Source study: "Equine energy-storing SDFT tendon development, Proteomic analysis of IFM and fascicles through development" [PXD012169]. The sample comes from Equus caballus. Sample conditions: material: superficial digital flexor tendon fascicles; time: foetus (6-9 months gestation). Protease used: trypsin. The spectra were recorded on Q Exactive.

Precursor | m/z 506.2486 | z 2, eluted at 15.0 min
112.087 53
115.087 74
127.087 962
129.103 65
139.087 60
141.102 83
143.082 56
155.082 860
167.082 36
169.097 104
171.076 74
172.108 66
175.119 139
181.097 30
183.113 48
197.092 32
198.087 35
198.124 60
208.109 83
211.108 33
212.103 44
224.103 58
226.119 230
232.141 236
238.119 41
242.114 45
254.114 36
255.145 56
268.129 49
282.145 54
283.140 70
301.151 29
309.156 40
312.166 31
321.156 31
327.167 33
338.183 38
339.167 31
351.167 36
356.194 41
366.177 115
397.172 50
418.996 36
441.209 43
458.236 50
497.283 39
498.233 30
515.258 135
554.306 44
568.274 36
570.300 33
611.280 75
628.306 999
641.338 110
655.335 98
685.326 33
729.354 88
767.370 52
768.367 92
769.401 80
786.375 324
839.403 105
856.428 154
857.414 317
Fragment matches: y1 at 175.119, y2 at 232.141, y4 at 458.236, y5 at 515.258, y6 at 628.306, y7 at 729.354, y8 at 786.375, y9 at 857.414, b2 at 155.082, b3 at 226.119, b4 at 283.140, y4-NH3 at 441.209, y5-NH3 at 498.233, y6-NH3 at 611.280, y8-H2O at 768.367, y9-H2O at 839.403, b3-H2O at 208.109, b5-H2O at 366.177, a2 at 127.087, a3 at 198.124, a4 at 255.145, PA-CO internal at 141.102, P[Oxidation]G-CO internal at 143.082, PA internal at 169.097, P[Oxidation]G internal at 171.076, P[Oxidation]GP internal at 268.129, PAGT internal at 327.167, P[Oxidation]GPE internal at 397.172, R-NH3 immonium at 112.087
Possible identities:
1. GPAGTP[Oxidation]GPEGR, strong
Calculated monoisotopic mass: 1010.4781 Da
Error: +4.5 ppm
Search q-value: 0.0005
Source protein: Collagen alpha-2(XI) chain (COL11A2, A0A9L0SVZ6)
Location: 1379-1389
Organism: Equus caballus
Precursor neutral mass: 1010.483 Da